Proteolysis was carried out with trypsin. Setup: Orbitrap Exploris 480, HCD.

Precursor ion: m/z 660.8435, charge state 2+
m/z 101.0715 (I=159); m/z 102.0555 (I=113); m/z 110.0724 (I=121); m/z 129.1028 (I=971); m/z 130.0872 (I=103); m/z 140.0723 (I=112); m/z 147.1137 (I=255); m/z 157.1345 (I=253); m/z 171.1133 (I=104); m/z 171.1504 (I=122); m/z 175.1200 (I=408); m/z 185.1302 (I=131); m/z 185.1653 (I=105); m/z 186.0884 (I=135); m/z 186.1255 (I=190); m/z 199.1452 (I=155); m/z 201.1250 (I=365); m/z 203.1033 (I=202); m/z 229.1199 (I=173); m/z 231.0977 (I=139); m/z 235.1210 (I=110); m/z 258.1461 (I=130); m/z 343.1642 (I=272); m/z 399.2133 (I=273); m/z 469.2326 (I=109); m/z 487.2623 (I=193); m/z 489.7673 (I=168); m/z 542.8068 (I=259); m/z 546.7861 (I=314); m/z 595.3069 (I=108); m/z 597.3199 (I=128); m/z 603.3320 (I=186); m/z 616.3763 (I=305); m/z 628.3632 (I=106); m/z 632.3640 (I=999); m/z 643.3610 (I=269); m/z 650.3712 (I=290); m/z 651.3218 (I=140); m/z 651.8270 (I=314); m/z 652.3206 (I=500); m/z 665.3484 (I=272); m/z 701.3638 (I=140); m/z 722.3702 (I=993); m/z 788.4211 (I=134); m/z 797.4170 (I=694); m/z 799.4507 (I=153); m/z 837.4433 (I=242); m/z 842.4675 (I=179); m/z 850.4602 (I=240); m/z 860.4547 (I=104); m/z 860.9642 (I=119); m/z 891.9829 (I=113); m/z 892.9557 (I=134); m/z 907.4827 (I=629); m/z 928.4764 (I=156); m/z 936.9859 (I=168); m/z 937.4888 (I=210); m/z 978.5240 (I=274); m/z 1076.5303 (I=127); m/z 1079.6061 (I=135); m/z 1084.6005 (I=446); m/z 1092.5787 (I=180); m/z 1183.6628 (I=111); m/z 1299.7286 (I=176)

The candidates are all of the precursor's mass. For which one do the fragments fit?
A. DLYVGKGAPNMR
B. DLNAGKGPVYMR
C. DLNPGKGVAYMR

B
Matched b and y fragment ions: 5 for A, 12 for B and 8 for C.

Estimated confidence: 0.99
Ion assignments:
- y1+, 175.1200
- a2+, 201.1250
- b2+, 229.1199
- b3+, 343.1642
- y3+, 469.2326
- y9++, 489.7673
- y10++, 546.7861
- y11++, 603.3320
- y5+, 665.3484
- y6+, 722.3702
- y7+, 850.4602
- y8+, 907.4827
- y9+, 978.5240
- y10+, 1092.5787